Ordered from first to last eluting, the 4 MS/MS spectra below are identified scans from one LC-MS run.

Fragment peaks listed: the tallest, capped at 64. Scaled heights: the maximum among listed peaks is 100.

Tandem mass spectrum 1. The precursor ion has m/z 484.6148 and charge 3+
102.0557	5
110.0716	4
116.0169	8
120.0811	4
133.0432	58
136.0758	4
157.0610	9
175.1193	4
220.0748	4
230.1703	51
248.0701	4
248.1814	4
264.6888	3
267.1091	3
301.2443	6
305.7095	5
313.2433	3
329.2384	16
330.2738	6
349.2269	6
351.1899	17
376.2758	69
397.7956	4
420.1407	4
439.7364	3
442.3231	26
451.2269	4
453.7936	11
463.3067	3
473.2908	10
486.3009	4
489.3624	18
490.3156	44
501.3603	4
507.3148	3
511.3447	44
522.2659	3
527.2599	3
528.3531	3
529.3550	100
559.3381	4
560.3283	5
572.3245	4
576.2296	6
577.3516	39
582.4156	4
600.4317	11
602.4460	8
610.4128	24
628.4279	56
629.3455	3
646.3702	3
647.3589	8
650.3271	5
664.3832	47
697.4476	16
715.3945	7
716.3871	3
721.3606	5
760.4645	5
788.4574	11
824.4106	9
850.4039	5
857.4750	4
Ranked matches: {"(+229.16)-VLSVC(+57.02)SSNK(+229.16)": "99%"}
Precursor mass error: +0.4 ppm
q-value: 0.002
Species: Mus musculus
Peak annotations:
529.36: b3
376.28: y1
133.04: Imm-C(cam)
628.43: b4
230.17: cleaved tag
664.38: y4
511.34: b3-H2O
490.32: y2
577.35: y3
442.32: b2
610.41: b4-H2O
329.24: b1
600.43: a4
788.46: b5
473.29: y2-NH3
824.41: y5
647.36: y4-NH3
301.24: a1
560.33: y3-NH3
760.46: a5
501.36: a3
559.34: y3-H2O
248.07: internal C(+57.02)S
857.48: b6-H2O
220.07: internal C(+57.02)S-CO
646.37: y4-H2O

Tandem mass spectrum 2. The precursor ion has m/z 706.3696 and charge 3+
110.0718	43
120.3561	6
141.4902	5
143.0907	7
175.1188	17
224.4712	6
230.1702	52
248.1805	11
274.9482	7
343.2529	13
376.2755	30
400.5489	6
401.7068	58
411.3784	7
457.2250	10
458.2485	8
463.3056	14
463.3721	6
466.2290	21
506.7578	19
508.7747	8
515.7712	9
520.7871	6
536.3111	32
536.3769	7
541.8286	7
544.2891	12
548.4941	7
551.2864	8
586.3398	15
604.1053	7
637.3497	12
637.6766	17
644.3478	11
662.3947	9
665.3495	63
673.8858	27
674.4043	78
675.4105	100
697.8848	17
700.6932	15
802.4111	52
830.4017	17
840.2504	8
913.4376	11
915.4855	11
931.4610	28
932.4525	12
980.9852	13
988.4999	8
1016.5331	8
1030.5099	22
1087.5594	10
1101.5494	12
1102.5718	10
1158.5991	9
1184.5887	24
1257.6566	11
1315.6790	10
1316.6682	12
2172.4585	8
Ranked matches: {"(+229.16)-LQDEDTVATLHEC(+57.02)K(+229.16)": "99%"}
Precursor mass error: -0.3 ppm
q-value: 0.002
Species: Mus musculus
Specificity: one end was not made by the enzyme
Peak annotations:
665.35: y3
401.71: y4^2+
230.17: cleaved tag
802.41: y4
110.07: Imm-H
536.31: y2
376.28: y1
931.46: b6
1184.59: b9-H2O
1030.51: b7
830.40: b5
700.69: p-NH3^3+
586.34: b3
343.25: b1
1101.55: b8
544.29: y7^2+
913.44: b6-H2O
644.35: y9^2+
915.49: y5
1087.56: y7
1315.68: b10
1016.53: y6
508.77: y6^2+
458.25: y5^2+

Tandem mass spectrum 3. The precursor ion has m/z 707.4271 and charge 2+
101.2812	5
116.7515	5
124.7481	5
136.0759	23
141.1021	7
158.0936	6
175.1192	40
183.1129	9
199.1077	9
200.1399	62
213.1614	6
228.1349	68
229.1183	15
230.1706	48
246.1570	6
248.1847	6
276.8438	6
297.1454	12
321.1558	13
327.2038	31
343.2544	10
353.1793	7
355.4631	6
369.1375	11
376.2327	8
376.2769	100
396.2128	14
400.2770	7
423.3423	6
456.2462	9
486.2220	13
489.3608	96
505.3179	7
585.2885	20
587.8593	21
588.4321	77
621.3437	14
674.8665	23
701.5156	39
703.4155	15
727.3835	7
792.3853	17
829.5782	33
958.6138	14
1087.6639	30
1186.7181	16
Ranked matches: {"NIVEEQLVLK(+229.16)": "99%"}
Precursor mass error: -3.2 ppm
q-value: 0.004
Species: Mus musculus
Peak annotations:
376.28: y1
489.36: y2
588.43: y3
228.13: b2
200.14: a2
230.17: cleaved tag
701.52: y4
829.58: y5
327.20: b3
1087.66: y7
585.29: b5
1186.72: y8
229.12: internal VE
958.61: y6
486.22: internal VEEQ
456.25: b4
213.16: internal IV

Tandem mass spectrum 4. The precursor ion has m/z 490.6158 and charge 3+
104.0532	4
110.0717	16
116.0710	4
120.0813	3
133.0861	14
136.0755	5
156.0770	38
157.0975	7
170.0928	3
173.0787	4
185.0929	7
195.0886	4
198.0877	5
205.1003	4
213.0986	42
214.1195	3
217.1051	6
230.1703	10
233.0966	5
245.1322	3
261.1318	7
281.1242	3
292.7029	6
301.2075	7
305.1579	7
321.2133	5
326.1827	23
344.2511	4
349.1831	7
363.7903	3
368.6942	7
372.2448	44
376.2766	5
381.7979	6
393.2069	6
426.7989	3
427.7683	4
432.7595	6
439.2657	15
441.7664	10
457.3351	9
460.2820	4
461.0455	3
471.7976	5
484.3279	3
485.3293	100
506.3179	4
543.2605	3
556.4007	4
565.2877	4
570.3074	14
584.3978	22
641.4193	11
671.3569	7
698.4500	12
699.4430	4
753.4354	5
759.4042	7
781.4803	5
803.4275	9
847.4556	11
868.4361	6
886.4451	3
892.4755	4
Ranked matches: {"(+229.16)-AALVGGTTMIIGH": "99%"}
Precursor mass error: -1.3 ppm
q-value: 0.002
Species: Mus musculus
Specificity: one end was not made by the enzyme
Peak annotations:
485.33: b3
372.24: b2
213.10: y2
156.08: y1
326.18: y3
584.40: b4
110.07: Imm-H
439.27: y4
570.31: y5
641.42: b5
230.17: cleaved tag
457.34: a3
157.10: internal VG
671.36: y6
301.21: b1
868.44: y9-H2O
233.10: internal TM
781.48: b7-H2O
195.09: y2-H2O
205.10: internal TM-CO
104.05: Imm-M
344.25: a2
556.40: a4
245.13: internal MI
886.45: y9
214.12: internal VGG

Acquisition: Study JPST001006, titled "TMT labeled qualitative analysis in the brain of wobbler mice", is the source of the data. Sample source (organism): Mus musculus. Experimental condition: material: brain; tmt mix: wobbler and wild type; fraction: 5. Proteins were proteolysed with trypsin. The instrument in this experiment was Q Exactive.